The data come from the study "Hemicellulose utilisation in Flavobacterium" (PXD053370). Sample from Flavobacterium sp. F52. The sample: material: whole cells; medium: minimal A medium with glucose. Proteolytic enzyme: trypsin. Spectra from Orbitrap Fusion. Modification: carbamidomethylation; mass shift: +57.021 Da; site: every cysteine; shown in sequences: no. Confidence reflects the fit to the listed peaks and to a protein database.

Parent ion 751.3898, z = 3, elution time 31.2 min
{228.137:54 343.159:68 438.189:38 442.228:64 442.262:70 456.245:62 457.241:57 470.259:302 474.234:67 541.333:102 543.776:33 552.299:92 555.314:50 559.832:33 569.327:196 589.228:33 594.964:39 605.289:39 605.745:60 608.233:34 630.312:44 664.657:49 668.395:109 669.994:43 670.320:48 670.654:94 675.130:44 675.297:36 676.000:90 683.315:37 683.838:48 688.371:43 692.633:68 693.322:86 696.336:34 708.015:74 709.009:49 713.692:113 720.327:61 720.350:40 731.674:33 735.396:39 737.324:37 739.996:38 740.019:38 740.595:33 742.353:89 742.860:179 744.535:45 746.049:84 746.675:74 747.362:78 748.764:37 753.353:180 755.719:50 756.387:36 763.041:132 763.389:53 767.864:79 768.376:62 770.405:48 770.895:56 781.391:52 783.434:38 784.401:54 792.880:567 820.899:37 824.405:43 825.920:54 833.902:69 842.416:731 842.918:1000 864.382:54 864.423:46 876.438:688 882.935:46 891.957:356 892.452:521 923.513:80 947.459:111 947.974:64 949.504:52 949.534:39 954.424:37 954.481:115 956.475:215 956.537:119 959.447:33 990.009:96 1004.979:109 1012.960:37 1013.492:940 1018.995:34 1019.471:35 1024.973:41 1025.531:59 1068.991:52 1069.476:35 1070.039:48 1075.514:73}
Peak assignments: y_7 (784.40); y_8 +Y (947.46); y_8++ (474.23); y_12++ (742.35); y_13++ +T (792.88); y_14++ +V (842.42); y_15++ +V (891.96); y_16++ +E (956.48); y_17++ +N (1013.49); y_17+++ (676.00); y_18++ +I (1070.04); y_18+++ (713.69); b_4 (470.26); b_5 +V (569.33); b_6 +V (668.40); y_6-NH3 (630.31); y_14-NH3++ (833.90); y_15-H2O++ (882.94); y_17-NH3++ (1004.98); b_5-NH3 (552.30); a_4 (442.26); a_5 (541.33); int. NEV (343.16); int. NWH (438.19); int. NEVV (442.23); int. INEV (456.25); y_14++ isotope (842.92); y_15++ isotope (892.45)
Possible peptides: {"IINEVVTVNWHYHTSGLNR": "very high, 99%"}
Mods: none; Calculated mass: 2251.1498 Da; Precursor mass error: -1.0 ppm; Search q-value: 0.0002; Observed mass: 2251.148 Da